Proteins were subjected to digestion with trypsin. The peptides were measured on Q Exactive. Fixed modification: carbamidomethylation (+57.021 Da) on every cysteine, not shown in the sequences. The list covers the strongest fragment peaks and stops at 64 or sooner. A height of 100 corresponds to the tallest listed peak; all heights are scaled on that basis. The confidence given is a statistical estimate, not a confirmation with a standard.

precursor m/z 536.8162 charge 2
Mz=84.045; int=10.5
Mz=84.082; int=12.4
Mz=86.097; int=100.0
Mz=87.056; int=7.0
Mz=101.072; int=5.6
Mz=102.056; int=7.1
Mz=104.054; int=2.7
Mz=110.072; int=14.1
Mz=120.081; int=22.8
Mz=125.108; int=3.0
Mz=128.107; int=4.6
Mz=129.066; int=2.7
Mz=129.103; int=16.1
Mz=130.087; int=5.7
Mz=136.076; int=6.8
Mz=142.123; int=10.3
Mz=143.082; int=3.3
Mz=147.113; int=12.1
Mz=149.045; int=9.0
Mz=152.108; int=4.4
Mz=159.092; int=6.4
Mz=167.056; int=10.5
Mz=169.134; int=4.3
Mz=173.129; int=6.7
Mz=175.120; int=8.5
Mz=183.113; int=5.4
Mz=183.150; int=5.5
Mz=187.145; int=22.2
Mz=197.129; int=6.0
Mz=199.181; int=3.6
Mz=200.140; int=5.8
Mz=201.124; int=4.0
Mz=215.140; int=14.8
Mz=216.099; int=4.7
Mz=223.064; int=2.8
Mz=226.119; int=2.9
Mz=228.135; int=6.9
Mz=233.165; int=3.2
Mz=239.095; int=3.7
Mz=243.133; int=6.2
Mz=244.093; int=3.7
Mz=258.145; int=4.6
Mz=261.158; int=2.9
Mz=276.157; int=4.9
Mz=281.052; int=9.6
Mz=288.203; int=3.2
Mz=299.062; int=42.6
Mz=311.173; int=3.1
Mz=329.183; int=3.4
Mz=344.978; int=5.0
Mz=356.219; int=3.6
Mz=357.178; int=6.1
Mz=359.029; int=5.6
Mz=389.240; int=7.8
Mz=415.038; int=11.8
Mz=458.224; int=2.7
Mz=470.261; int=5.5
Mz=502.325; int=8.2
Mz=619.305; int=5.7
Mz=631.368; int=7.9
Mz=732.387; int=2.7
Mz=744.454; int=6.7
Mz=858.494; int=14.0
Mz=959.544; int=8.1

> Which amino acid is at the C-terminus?
K, that is, lysine.

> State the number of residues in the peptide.
9 residues long.

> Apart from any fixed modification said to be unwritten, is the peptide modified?
No.

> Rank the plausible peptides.
LTNLELLEK
Posterior probability: 99%
Also possible: none found

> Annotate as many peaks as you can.
imm E-H2O at 84.045, imm K-NH3 at 84.082, imm L/I at 86.097, imm N at 87.056, imm E at 102.056, y1-H2O at 129.103, y1-NH3 at 130.087, y1 at 147.113, a2 at 187.145, b2-H2O at 197.129, NL-CO internal at 200.140, b2 at 215.140, TN internal at 216.099, NL internal at 228.135, LE internal at 243.133, y2-H2O at 258.145, y2 at 276.157, b3-H2O at 311.173, b3 at 329.183, LEL internal at 356.219, NLE internal at 357.178, y3 at 389.240, TNLE internal at 458.224, NLEL internal at 470.261, y4 at 502.325, y5 at 631.368, y6 at 744.454, y7 at 858.494, y8 at 959.544

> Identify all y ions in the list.
y1, y2, y3, y4, y5, y6, y7 and y8.